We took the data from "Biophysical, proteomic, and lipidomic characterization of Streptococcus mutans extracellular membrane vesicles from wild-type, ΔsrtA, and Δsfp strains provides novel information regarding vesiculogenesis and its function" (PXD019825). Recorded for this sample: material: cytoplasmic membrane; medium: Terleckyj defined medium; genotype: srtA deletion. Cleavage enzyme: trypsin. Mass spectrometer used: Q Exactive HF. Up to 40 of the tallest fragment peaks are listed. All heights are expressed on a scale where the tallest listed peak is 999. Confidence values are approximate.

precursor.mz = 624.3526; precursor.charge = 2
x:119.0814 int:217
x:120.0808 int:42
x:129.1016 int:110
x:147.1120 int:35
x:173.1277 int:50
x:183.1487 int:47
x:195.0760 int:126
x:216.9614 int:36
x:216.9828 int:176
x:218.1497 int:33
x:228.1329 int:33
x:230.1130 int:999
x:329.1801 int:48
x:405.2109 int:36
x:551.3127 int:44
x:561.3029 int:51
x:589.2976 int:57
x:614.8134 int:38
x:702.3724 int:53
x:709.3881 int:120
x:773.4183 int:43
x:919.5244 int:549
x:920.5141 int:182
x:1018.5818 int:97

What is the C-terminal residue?
Lysine [K].

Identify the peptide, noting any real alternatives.
TQVPISAGYLAK
Est. probability: 99%

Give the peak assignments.
129.1016,y1-H2O
147.1120,y1
218.1497,y2
228.1329,internal QV
230.1130,b2
329.1801,b3
405.2109,internal AGYL
551.3127,y5
589.2976,internal PISAGY
709.3881,y7
919.5244,y9
1018.5818,y10

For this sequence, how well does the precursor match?
That is an error of -1.2 ppm, since the calculated m/z is 624.3533.

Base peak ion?
That peak, m/z 230.1130, is b2: the first 2 residues (TQ), charge 1+.

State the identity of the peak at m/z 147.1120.
Identity of m/z 147.1120: y1 - the last residue (K), charge 1+.